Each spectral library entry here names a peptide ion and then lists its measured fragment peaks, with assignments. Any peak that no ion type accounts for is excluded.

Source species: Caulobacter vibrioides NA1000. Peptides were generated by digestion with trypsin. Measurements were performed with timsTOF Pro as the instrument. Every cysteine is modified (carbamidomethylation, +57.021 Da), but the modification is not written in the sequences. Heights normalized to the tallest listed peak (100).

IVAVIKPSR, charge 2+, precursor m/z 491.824
213.161 9 b2
284.196 25 b3
341.191 2 y3-H2O
342.177 20 y3-NH3
350.232 5 y6(2+)
355.270 7 a4
359.205 22 y3
383.265 16 b4
412.290 2 internal AVIK
435.281 17 y8(2+)
470.278 5 y4-NH3
487.299 20 y4
496.353 2 b5
600.381 58 y5
682.430 2 y6-NH3
699.452 30 y6
770.487 100 y7
869.555 17 y8
982.642 48 p
ID confidence: very high

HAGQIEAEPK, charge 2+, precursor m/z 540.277
209.102 5 b2
226.152 3 y2-H2O
242.150 3 internal QI
244.165 19 y2
354.174 4 b7(2+)
355.196 9 y3-H2O
373.206 4 y3
376.165 3 b4-H2O
394.187 3 b4
444.250 3 y4
507.264 16 b5
573.293 4 y5
636.307 20 b6
686.370 5 y6
707.350 17 b7
808.388 7 a8
818.365 3 b8-H2O
836.384 36 b8
871.453 20 y8
942.490 19 y9
1079.550 100 p
ID confidence: very high